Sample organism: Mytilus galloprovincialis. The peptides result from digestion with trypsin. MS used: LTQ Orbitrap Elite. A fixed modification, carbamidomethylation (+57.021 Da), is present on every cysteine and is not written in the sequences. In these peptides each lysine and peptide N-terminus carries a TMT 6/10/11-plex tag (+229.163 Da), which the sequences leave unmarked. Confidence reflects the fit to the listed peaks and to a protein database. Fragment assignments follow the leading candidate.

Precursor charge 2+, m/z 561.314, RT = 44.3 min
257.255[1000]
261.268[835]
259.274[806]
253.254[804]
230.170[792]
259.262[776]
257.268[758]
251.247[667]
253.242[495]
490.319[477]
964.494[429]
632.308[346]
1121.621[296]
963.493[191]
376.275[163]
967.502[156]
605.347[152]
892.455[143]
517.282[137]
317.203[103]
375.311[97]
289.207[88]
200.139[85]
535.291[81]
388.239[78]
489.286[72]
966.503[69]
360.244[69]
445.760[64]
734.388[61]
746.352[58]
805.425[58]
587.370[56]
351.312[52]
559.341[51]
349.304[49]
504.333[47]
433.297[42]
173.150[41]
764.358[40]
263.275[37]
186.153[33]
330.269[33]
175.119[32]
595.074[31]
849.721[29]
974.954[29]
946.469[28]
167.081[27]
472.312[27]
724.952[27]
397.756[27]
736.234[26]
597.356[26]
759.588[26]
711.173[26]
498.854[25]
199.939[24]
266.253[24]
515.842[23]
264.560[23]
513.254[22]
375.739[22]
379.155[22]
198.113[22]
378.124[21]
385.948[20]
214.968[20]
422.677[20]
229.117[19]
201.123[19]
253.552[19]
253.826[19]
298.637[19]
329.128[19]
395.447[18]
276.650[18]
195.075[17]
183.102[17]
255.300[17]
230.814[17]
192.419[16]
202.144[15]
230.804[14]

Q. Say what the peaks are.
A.
| m/z | ion |
|---|---|
| 376.275 | y1 |
| 433.297 | y2 |
| 490.319 | y3 |
| 605.347 | y4 |
| 734.388 | y5 |
| 805.425 | y6 |
| 317.203 | b1 |
| 388.239 | b2 |
| 517.282 | b3 |
| 632.308 | b4 |
| 746.352 | b6 |
| 472.312 | y3-H2O |
| 289.207 | a1 |
| 360.244 | a2 |
| 489.286 | a3 |
| 1121.621 | p |
| 230.170 | cleaved tag |

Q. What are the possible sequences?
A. SAEN[Deamidated]GGK (firm, 99%)